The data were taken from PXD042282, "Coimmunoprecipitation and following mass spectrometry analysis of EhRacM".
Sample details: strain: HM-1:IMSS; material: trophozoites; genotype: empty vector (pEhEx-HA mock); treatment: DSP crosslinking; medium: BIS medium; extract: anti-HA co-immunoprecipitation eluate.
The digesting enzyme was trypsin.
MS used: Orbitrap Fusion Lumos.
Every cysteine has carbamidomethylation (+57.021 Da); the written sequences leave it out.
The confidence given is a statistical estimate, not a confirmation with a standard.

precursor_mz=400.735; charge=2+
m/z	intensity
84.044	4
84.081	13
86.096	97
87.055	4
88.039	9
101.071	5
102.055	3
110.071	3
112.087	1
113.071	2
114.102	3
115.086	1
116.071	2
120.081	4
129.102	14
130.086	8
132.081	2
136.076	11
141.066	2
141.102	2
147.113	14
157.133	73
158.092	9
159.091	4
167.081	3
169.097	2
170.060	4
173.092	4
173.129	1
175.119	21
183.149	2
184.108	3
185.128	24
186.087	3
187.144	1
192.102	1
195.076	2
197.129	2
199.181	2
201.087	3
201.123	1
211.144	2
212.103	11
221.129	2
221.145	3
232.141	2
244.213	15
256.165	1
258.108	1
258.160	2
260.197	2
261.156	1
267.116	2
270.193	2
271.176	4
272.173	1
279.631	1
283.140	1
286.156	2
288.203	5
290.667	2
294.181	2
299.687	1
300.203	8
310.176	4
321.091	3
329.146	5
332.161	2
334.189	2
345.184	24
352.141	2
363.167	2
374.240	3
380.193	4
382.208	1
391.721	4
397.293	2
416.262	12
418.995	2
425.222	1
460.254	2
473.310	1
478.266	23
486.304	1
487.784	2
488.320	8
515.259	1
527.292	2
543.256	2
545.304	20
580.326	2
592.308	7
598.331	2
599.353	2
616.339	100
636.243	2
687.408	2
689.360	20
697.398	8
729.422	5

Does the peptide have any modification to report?
None.

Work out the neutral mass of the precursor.
M = (m/z − 1.00728) × 2 = 799.455 Da.

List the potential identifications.
1. ALAEQIR (confidence 0.99)

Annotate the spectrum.
  84.044 E-H2O immonium
  86.096 L/I immonium
  101.071 Q immonium
  102.055 E immonium
  112.087 R-NH3 immonium
  157.133 a2
  158.092 y1-NH3
  173.092 int(AE-CO)
  175.119 y1
  185.128 b2
  201.087 int(AE)
  256.165 b3
  258.108 int(EQ)
  270.193 y2-H2O
  271.176 y2-NH3
  288.203 y2
  329.146 int(AEQ)
  416.262 y3
  527.292 y4-H2O
  545.304 y4
  598.331 y5-H2O
  616.339 y5
  729.422 y6

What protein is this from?
Uncharacterized protein (EHI_186900, C4LVQ7), residues 93 to 99; number of other genes with the same peptide: 1.

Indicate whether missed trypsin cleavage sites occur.
The peptide contains none.